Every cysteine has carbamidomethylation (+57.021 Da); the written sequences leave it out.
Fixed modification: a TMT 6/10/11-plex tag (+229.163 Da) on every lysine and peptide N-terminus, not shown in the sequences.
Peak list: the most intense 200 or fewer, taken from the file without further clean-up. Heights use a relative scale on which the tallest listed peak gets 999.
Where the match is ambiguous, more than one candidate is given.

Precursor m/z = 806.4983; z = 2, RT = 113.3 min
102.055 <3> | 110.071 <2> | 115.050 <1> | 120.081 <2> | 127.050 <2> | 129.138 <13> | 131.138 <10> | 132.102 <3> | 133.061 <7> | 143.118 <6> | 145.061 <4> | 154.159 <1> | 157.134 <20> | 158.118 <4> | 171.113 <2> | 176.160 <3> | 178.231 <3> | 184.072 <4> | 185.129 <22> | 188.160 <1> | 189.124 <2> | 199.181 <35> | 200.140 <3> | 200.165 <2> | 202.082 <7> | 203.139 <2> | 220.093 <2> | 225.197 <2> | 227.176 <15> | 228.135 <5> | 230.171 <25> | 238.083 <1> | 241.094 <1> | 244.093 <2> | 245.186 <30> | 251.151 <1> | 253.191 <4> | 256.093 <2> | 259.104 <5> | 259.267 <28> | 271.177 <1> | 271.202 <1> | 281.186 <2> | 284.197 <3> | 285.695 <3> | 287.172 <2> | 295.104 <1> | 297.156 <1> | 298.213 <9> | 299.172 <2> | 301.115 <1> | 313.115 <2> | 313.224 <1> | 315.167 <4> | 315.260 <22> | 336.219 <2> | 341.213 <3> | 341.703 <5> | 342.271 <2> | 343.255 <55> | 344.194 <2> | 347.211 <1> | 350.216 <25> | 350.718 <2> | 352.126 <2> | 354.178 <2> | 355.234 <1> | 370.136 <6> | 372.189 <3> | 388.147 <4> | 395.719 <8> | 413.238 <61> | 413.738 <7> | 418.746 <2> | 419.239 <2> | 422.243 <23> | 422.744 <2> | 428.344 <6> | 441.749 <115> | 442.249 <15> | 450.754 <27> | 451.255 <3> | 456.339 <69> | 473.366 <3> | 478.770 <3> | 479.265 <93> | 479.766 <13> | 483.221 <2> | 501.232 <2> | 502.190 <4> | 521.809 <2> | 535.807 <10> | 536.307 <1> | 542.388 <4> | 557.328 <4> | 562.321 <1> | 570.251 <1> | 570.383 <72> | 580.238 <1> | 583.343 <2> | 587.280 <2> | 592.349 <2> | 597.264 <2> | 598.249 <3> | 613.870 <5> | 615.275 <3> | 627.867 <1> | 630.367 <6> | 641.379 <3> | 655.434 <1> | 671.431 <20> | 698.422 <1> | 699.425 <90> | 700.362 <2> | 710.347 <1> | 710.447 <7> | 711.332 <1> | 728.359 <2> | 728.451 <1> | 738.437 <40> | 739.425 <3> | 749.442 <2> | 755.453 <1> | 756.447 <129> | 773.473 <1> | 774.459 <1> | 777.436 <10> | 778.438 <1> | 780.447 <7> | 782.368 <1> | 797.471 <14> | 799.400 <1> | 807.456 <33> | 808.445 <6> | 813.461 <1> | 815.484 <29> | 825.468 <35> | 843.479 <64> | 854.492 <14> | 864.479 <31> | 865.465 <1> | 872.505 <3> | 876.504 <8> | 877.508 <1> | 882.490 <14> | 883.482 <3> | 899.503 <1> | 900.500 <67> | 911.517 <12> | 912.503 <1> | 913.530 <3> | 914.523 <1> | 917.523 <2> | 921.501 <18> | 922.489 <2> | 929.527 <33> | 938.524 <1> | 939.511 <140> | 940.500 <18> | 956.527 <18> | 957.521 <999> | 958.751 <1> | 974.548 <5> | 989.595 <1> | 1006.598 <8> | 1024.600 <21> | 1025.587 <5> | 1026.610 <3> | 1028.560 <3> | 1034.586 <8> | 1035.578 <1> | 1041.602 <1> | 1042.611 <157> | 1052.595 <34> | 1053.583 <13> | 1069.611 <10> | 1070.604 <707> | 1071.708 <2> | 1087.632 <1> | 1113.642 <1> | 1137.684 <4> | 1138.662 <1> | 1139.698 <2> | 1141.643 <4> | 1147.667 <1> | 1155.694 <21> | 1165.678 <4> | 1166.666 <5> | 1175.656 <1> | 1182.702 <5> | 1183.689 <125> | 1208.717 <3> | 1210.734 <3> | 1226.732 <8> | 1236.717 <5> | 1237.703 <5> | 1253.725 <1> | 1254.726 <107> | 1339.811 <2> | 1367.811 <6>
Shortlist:
1. IINEGSGGLIAIIL - 99%
Modified residues: only the fixed ones
Theoretical neutral mass: 1610.9810 Da
Bond coverage: 13 of 13
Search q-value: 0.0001
Source protein: Stage IV sporulation protein A (spoIVA, P35149)
Position in protein: 479-492
Measured neutral mass: 1610.982 Da
Residues whose order the peaks leave open: none
Interpreted peaks: y1 (132.102); y2 (245.186); y5 (542.388); y11 (1042.611); b1 (343.255); b2 (456.339); b3 (570.383); b4 (699.425); b5 (756.447); b6 (843.479); b7 (900.500); b8 (957.521); b9 (1070.604); b10 (1183.689); b11 (1254.726); b12 (1367.811); y2-H2O (227.176); y11-H2O (1024.600); b5-H2O (738.437); b5-NH3 (739.425); b6-H2O (825.468); b7-H2O (882.490); b7-NH3 (883.482); b8-H2O (939.511); b8-NH3 (940.500); b9-H2O (1052.595); b9-NH3 (1053.583); b10-H2O (1165.678); b10-NH3 (1166.666); b11-H2O (1236.717); b11-NH3 (1237.703); a1 (315.260); a2 (428.344); a4 (671.431); a5 (728.451); a6 (815.484); a7 (872.505); a8 (929.527); a10 (1155.694); a11 (1226.732); a12 (1339.811); internal GG (115.050); internal GS-H2O (127.050); internal GL-CO (143.118); internal GS (145.061); internal IA-CO (157.134); internal GL (171.113); internal GSG-H2O (184.072); internal IA (185.129); internal IN-CO (200.140); internal GSG (202.082); internal IN (228.135); internal NE (244.093); internal GSGG (259.104); internal GLI (284.197); internal LIA (298.213); internal NEG (301.115); internal SGGL (315.167); internal GLIA (355.234); internal NEGS (388.147); imm. E (102.055); tag ion (230.171); tag reporter (129.138); tag reporter (131.138)

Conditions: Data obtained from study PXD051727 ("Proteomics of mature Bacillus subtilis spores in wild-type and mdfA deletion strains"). The sample was sourced from Bacillus subtilis PY79. Conditions of this sample: strain: PY79; material: mature spores; extract: high pH reversed-phase peptide fraction; fraction: 5. The protease used was trypsin. The spectra were recorded on Orbitrap Fusion.